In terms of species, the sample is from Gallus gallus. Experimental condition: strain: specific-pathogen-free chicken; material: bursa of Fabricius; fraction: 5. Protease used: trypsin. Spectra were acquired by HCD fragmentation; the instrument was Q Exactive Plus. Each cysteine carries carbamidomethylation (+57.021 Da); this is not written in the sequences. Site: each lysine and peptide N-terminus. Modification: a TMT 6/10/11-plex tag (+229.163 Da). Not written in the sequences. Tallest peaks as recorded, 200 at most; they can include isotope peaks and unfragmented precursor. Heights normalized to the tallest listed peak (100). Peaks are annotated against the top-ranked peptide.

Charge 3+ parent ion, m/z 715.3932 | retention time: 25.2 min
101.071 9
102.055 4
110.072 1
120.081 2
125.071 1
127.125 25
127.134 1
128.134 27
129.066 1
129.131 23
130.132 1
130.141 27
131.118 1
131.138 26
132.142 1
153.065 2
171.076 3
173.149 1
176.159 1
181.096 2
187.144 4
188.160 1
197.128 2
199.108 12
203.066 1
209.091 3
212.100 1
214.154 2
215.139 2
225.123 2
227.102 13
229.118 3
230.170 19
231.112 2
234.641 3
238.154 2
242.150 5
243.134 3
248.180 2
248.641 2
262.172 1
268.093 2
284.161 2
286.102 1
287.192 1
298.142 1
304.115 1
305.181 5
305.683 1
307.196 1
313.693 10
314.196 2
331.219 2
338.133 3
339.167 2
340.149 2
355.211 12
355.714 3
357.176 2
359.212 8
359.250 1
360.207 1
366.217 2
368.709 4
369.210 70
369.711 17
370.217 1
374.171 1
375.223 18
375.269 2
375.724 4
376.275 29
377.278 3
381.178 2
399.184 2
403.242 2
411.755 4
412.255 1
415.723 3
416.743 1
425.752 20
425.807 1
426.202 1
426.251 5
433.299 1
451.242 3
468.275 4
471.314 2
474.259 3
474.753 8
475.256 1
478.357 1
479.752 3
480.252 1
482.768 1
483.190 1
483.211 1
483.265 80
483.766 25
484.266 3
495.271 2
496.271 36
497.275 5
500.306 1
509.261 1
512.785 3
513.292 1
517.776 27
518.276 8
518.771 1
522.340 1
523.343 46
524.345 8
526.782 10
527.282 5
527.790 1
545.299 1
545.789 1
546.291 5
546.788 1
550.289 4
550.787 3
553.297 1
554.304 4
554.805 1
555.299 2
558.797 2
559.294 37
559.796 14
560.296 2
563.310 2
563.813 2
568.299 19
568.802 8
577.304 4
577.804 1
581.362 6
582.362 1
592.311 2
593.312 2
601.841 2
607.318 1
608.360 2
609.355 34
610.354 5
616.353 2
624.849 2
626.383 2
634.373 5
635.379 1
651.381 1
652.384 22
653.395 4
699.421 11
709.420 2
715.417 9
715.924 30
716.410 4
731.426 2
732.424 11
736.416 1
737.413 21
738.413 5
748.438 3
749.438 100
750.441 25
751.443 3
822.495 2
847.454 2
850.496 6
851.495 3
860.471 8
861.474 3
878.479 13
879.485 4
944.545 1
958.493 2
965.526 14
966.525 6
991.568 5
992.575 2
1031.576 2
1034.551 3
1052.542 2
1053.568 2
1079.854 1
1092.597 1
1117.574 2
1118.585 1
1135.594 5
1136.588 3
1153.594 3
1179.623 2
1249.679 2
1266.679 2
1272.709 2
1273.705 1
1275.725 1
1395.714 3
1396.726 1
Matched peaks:
mz,ion
101.071,immonium Q
102.055,immonium E
110.072,immonium H
120.081,immonium F
127.125,reporter
127.134,reporter
128.134,reporter
129.131,reporter
130.132,reporter
130.141,reporter
131.138,reporter
132.142,reporter M+1
187.144,int. TL-CO
197.128,int. TL-H2O
199.108,int. EP-CO
203.066,int. DS
209.091,int. EP-H2O
214.154,int. LQ-CO
215.139,int. TL
225.123,int. LE-H2O
227.102,int. EP
229.118,int. LD
230.170,tag ion
242.150,int. LQ
243.134,int. LE
248.641,b2²⁺
262.172,y2²⁺
286.102,int. DST-H2O
304.115,int. DST
305.181,b3²⁺
305.683,b3²⁺ M+1
331.219,a1
357.176,int. QLD
359.212,b1
359.250,y1-NH3
360.207,b4-H2O²⁺
366.217,y4-H2O²⁺
369.210,b4²⁺
369.711,b4²⁺ M+1
370.217,b4²⁺ M+2
374.171,int. PEF
375.223,y4²⁺
375.724,y4²⁺ M+1
376.275,y1
377.278,y1 M+1
416.743,b5-H2O²⁺
425.752,b5²⁺
426.251,b5²⁺ M+1
468.275,a2
474.259,b6-H2O²⁺
474.753,b6-NH3²⁺
475.256,b6-NH3²⁺ M+1
483.265,b6²⁺
483.766,b6²⁺ M+1
484.266,b6²⁺ M+2
496.271,b2
497.275,b2 M+1
517.776,b7-H2O²⁺
518.276,b7-H2O²⁺ M+1
523.343,y2
524.345,y2 M+1
526.782,b7²⁺
527.282,b7²⁺ M+1
568.299,b8-H2O²⁺
568.802,b8-H2O²⁺ M+1
577.304,b8²⁺
577.804,b8²⁺ M+1
581.362,a3
582.362,a3 M+1
609.355,b3
610.354,b3 M+1
634.373,y3-H2O
635.379,y3-H2O M+1
652.384,y3
709.420,a4
731.426,y4-H2O
737.413,b4
738.413,b4 M+1
749.438,y4
750.441,y4 M+1
751.443,y4 M+2
850.496,b5
851.495,b5 M+1
860.471,y5-H2O
861.474,y5-H2O M+1
878.479,y5
879.485,y5 M+1
965.526,b6
966.525,b6 M+1
991.568,y6
992.575,y6 M+1
1034.551,b7-H2O
1135.594,b8-H2O
1136.588,b8-H2O M+1
1153.594,b8
1266.679,b9
Sequence: EHLQLDSTLEPEFK, high, 99%
Modified residues: only the fixed ones
Chemical formula: C91[13C]8H156N20[15N]2O30
Precursor error: +0.5 ppm
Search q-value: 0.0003
Protein match: Xaa-Pro aminopeptidase 1 (XPNPEP1, A0A8V0ZD89)
Protein positions: 249-262
Taxon: Gallus gallus
Neutral mass: 2143.158 Da